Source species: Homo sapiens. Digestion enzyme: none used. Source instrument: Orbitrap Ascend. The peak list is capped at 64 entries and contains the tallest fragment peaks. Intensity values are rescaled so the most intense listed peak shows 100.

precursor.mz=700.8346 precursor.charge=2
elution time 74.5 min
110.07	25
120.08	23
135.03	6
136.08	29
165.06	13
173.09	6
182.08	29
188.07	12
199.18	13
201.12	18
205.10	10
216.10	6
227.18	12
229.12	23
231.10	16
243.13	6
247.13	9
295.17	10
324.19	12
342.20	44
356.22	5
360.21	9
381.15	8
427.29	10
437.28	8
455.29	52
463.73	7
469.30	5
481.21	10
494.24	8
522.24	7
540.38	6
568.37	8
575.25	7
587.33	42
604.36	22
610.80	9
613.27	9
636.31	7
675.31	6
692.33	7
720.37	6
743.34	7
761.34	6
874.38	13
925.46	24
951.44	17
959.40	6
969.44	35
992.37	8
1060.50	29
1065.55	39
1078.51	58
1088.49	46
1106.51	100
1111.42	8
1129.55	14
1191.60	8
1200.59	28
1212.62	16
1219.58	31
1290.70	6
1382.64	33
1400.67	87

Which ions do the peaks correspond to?
ion	m/z
y1 +Y	182.08
y2 +L	295.17
y5 +NEH	675.31
y7 +HL	925.46
y9 +GF	1129.55
y10 +A	1200.59
y11^2 +A	636.31
b6	613.27
b9 +LNE	969.44
b10 +H	1106.51
b11 +L	1219.58
b9-H2O	951.44
b10-H2O	1088.49
a2	173.09
a10	1078.51
a11	1191.60
precursor-NH3^2	692.33
precursor	1400.67
int(NEH)	381.15
int(HLNE)	494.24
immonium H	110.07
immonium F	120.08
immonium Y	136.08

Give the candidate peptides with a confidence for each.
* EAAGFHLNEHLY [99%]

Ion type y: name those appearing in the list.
y1, y2, y5, y7, y9, y10 and y11.

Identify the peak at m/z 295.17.
What appears at m/z 295.17 is y2, namely the last 2 residues (LY), charge 1+.